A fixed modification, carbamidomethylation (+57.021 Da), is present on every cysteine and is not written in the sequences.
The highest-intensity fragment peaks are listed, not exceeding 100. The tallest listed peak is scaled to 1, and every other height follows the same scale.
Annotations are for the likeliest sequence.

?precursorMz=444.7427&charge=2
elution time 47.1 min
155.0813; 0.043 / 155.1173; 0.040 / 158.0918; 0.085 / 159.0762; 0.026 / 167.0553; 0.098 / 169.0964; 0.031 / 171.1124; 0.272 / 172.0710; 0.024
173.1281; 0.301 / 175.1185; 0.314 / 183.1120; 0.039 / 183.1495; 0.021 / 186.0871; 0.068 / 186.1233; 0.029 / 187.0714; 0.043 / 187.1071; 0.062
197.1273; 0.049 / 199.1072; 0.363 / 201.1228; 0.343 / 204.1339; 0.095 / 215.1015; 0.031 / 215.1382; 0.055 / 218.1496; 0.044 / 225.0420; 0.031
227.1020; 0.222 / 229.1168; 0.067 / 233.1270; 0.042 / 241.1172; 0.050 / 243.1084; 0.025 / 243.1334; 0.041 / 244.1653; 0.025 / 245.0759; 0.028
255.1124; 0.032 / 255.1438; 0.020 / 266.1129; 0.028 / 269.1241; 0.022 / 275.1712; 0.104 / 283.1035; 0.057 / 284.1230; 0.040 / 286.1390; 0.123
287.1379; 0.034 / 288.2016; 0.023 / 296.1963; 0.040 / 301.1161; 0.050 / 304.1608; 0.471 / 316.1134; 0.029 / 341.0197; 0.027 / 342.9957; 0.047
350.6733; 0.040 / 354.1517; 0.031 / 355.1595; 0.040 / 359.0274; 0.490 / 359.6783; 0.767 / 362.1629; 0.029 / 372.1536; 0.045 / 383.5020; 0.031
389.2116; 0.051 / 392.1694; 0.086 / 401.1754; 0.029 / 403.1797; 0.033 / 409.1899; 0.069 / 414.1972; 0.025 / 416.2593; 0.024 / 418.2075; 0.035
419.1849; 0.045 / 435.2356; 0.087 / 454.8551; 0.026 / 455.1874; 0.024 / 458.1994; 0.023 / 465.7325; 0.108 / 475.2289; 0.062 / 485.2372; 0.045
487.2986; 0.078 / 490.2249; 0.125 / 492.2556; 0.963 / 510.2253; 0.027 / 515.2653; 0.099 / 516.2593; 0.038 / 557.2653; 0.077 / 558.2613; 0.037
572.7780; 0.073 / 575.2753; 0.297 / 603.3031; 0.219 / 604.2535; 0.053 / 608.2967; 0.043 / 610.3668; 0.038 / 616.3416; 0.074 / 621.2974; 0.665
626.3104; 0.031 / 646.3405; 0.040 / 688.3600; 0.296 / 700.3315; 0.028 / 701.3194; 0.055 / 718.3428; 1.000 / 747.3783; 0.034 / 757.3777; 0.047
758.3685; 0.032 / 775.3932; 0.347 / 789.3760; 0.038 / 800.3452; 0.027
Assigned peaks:
m/z 173.1281: a2
m/z 183.1120: b2-H2O
m/z 186.1233: y2-H2O
m/z 187.1071: y2-NH3
m/z 201.1228: b2
m/z 204.1339: y2
m/z 275.1712: y3
m/z 296.1963: b3-H2O
m/z 389.2116: y4
m/z 557.2653: y6-H2O
m/z 575.2753: y6
m/z 688.3600: y7
m/z 757.3777: y8-H2O
m/z 758.3685: y8-NH3
m/z 775.3932: y8
Assignment: LSLEGNAGK, probability 99%
Mods: none | Precursor mass error: -0.4 ppm | Share of listed intensity explained: 19% | Source protein: ABC transporter, ATP-binding protein (SPO0434, Q5LWA8) | Location: 13-21 | Species: Ruegeria pomeroyi | Order taken from the database: E4-G5, G8-K9
Further peaks fit a co-eluting peptide: AAMEAAGIR (2+), giving y1 175.1185, y2 288.2016, y4 416.2593, y5 487.2986, y6 616.3416, y7 747.3783

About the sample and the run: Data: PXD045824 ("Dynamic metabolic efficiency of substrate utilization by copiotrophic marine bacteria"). Species in the dataset: Alteromonas macleodii and Ruegeria pomeroyi DSS-3. Sample details: strain: DSS-3; material: cells; medium: acetate. Digestion was done with trypsin. For these measurements the instrument was Orbitrap Fusion.